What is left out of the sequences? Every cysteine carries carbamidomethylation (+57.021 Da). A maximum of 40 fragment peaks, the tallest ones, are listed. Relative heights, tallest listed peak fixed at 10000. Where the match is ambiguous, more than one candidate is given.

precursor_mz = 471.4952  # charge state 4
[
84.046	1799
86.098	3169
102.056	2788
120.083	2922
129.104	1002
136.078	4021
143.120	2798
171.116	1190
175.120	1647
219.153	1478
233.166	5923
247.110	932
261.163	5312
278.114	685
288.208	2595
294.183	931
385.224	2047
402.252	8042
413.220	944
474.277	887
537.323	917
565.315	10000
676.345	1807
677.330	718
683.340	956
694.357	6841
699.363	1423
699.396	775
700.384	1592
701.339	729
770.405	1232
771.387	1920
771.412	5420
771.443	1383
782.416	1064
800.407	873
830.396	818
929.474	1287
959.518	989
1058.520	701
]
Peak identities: [(175.12, "y1 +R"), (288.21, "y2 +L"), (402.25, "y3 +N"), (565.32, "y4 +Y"), (694.36, "y5 +E"), (261.16, "b2 +IF"), (474.28, "b5 +VGG"), (959.52, "b9"), (385.22, "y3-NH3"), (676.35, "y5-H2O"), (677.33, "y5-NH3"), (233.17, "a2"), (143.12, "int GI-CO"), (171.12, "int GI"), (278.11, "int YN"), (84.05, "immonium E-H2O"), (86.10, "immonium L/I"), (102.06, "immonium E"), (120.08, "immonium F"), (136.08, "immonium Y")]
Sequences that fit:
#1 IFVGGIKEDTEEYNLR (firm, 99%)
Measured neutral mass: 1881.952 Da | Order not shown by the fragments: I1-F2, V3-G5, I6-D9, T10-E11

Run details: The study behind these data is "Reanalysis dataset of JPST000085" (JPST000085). The material is from Homo sapiens. Deep single-shot proteome profiling of a human induced pluripotent stem cell line using a two-meter monolithic silica C18 capillary column without prefractionation. There are no experimental groups; runs appear to be repeated analyses of three samples. Recorded for this sample: strain: 585A1 induced pluripotent stem cell line; material: cells. Digestion: trypsin. What were the spectra measured on? TripleTOF 5600.